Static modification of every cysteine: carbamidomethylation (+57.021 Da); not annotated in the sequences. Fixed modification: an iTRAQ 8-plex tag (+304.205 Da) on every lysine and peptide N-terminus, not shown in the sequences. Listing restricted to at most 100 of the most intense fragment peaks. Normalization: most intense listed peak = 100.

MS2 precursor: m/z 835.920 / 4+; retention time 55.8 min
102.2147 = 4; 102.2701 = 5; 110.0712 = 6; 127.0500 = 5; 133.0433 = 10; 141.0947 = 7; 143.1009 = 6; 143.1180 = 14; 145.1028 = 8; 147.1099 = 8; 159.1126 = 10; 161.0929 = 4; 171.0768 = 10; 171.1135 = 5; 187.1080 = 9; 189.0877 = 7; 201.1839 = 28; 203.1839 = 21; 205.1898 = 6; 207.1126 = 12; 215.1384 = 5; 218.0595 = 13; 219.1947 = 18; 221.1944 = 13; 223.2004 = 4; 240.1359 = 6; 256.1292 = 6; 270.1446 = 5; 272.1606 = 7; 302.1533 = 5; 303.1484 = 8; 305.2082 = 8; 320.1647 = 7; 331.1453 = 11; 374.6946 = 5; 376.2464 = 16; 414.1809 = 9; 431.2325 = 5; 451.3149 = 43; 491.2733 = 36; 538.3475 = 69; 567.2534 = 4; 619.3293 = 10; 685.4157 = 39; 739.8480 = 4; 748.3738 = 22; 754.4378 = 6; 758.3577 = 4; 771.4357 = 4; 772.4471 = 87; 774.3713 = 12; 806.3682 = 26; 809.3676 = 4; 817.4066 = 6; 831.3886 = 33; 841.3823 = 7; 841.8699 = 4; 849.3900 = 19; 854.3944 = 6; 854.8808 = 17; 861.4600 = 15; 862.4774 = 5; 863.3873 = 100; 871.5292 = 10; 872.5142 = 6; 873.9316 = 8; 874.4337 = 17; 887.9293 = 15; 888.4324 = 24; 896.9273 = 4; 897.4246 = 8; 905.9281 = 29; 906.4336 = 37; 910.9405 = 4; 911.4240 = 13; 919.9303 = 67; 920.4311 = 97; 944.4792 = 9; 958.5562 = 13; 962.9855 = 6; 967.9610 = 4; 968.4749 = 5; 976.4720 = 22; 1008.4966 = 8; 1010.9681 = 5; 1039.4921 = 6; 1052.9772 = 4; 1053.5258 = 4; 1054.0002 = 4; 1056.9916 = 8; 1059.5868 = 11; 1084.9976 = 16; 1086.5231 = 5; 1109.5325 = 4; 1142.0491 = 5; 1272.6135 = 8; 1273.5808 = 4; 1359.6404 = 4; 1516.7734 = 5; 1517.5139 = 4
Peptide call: ADQELM(ox)TYSHDNIICGITSVSFSK, 0.99
Calculated monoisotopic mass: 3339.6577 Da
Cleavages seen: 21 of 23
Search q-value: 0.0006
From protein: Guanine nucleotide-binding protein G(I)/G(S)/G(T) subunit beta-1 (Gnb1, P54311)
Residues: 257-280
Precursor neutral mass: 3339.651 Da
Peak assignments: 110.0712 [H immonium], 133.0433 [C(cam) immonium], 143.1180 [internal-GI-28], 159.1126 [internal-SV-28], 161.0929 [internal-TS-28], 171.0768 [internal-TS-18], 171.1135 [internal-GI], 187.1080 [internal-SV], 189.0877 [internal-TS], 215.1384 [internal-IT], 218.0595 [internal-CG], 272.1606 [internal-GIT], 305.2082 [tag ion], 331.1453 [internal-ICG], 376.2464 [b_1], 451.3149 [y_1], 491.2733 [b_2], 538.3475 [y_2], 619.3293 [b_3], 685.4157 [y_3], 739.8480 [b_10-18^2], 748.3738 [b_4], 754.4378 [y_4-18], 772.4471 [y_4], 806.3682 [b_11^2], 854.3944 [b_12-18^2], 854.8808 [b_12-17^2], 861.4600 [b_5], 862.4774 [b_5 iso1], 863.3873 [b_12^2], 871.5292 [y_5], 910.9405 [b_13-18^2], 911.4240 [b_13-17^2], 919.9303 [b_13^2], 920.4311 [b_13^2 iso1], 958.5562 [y_6], 967.9610 [b_14-17^2], 968.4749 [b_14-17^2 iso1], 976.4720 [b_14^2], 1008.4966 [b_6], 1059.5868 [y_7], 1084.9976 [b_16^2], 1109.5325 [b_7], 1272.6135 [b_8], 1359.6404 [b_9]

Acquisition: The sample derives from Rattus rattus. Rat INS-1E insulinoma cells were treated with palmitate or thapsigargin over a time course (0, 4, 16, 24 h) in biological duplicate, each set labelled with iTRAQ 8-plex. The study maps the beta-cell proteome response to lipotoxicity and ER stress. Experimental condition: material: INS-1E insulinoma cells; strain: INS-1E. Cleaved with trypsin. Fragmentation was carried out by HCD, with LTQ Orbitrap Velos as the instrument.